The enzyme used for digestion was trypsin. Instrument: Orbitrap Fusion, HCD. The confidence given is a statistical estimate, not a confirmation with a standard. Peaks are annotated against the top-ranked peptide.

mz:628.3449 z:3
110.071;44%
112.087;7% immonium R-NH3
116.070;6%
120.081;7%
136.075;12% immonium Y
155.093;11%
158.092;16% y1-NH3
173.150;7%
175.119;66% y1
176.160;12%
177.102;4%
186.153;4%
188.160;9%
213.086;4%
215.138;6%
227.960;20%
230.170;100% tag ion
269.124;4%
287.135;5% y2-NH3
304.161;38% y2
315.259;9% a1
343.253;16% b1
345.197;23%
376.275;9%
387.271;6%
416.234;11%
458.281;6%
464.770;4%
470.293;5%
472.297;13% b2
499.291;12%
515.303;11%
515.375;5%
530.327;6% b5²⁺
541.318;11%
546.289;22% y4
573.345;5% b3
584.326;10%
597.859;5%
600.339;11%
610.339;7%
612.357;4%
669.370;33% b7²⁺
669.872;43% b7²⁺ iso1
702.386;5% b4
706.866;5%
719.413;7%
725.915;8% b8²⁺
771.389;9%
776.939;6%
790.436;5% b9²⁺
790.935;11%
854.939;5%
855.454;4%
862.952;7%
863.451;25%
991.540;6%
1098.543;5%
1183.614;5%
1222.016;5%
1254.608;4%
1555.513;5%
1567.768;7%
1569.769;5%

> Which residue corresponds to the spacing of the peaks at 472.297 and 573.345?
With a residue mass of 101.048, threonine (T) matches the gap of 101.048.

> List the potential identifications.
(tmt)-LETEK(tmt)YDLEER
Match confidence: near certain
Competing matches: n/a